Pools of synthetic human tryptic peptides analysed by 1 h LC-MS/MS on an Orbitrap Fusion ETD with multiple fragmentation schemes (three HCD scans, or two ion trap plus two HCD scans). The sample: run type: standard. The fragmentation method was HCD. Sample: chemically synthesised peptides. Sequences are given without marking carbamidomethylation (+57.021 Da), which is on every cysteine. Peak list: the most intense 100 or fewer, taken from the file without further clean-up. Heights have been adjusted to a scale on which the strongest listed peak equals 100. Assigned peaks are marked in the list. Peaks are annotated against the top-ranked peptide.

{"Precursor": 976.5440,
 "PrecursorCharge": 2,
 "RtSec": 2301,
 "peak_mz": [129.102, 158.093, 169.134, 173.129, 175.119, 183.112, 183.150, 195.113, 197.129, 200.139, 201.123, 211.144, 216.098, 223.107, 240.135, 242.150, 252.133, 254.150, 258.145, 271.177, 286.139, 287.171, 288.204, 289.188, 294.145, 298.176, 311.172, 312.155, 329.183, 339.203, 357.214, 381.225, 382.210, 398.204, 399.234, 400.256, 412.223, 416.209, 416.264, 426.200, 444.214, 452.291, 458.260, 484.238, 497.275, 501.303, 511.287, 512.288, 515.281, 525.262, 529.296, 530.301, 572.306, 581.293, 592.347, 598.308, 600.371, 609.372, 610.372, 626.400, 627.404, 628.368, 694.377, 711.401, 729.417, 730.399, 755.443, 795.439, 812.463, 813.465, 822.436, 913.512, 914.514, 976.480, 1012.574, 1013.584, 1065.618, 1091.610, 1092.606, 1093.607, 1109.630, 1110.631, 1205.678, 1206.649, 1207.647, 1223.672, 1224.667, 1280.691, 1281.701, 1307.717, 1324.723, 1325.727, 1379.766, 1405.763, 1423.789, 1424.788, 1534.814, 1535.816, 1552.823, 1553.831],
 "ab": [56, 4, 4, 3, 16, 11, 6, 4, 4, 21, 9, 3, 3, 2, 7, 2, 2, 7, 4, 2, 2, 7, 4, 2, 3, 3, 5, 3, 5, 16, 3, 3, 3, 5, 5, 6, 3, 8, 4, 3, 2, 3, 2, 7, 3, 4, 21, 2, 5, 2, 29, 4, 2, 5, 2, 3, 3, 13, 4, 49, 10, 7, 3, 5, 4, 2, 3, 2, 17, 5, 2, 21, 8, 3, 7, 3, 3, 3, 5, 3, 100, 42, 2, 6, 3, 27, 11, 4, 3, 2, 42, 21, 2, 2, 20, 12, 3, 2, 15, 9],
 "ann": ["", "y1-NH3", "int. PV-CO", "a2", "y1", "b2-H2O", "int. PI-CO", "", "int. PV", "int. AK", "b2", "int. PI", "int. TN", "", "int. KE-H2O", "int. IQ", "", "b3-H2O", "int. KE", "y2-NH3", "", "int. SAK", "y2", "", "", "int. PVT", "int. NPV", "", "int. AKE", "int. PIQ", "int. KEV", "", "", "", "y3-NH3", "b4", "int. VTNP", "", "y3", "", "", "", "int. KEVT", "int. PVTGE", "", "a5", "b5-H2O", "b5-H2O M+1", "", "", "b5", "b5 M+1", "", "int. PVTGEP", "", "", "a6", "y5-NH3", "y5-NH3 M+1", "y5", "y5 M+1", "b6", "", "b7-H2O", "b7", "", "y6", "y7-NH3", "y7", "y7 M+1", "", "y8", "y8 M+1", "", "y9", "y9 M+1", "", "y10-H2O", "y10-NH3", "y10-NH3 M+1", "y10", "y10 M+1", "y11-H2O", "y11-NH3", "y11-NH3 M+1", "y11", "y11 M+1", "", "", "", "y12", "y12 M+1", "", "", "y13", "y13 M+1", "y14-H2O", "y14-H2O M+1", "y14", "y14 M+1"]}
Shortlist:
#1 ISAKEVTNPVTGEPIQLR [0.99]
Theoretical neutral mass: 1951.0738 Da | Bond coverage: 14 of 17 | Observed mass: 1951.073 Da | Order not shown by the fragments: I1-S2, A3-K4, P14-I15